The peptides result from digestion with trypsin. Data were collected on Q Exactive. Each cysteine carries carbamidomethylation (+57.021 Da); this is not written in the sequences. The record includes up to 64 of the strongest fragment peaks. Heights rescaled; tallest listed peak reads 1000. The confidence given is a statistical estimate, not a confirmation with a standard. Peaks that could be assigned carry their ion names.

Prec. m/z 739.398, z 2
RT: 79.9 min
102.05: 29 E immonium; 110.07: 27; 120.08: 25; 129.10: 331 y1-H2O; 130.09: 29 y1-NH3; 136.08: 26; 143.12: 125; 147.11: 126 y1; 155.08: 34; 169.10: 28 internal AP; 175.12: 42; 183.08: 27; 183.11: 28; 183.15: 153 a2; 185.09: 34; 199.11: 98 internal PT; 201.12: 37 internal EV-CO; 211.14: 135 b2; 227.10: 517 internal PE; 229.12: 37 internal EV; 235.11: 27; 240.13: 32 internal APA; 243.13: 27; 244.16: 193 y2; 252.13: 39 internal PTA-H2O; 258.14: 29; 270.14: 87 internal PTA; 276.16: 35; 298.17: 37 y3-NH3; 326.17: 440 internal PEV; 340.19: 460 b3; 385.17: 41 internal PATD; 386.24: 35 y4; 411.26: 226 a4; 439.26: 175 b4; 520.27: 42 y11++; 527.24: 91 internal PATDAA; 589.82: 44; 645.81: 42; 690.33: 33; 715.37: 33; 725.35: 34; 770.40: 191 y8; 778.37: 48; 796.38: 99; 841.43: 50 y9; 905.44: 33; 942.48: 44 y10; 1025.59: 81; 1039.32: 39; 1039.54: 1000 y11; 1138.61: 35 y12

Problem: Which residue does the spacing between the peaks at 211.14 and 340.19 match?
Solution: Delta = 129.05; match: glutamate (E) (residue mass 129.04).

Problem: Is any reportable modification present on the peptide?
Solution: No, none.

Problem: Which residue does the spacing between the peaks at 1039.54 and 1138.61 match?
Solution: Observed difference: 99.07. Matching residue: valine (V). Residue mass: 99.07.

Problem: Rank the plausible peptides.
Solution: IPEVPTAPATDAAPK
Match probability: 99%

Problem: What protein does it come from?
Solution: Septin 9 (SEPTIN9, A0A1D5RAF7, Macaca mulatta), residues 217 to 231 (other genes whose proteins hold it: 2).

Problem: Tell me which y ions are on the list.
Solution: y1, y2, y4, y8, y9, y10, y11 and y12.

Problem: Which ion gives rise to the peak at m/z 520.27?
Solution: m/z: 520.27 | Ion: y11++ | Description: the last 11 residues (PTAPATDAAPK), charge 2+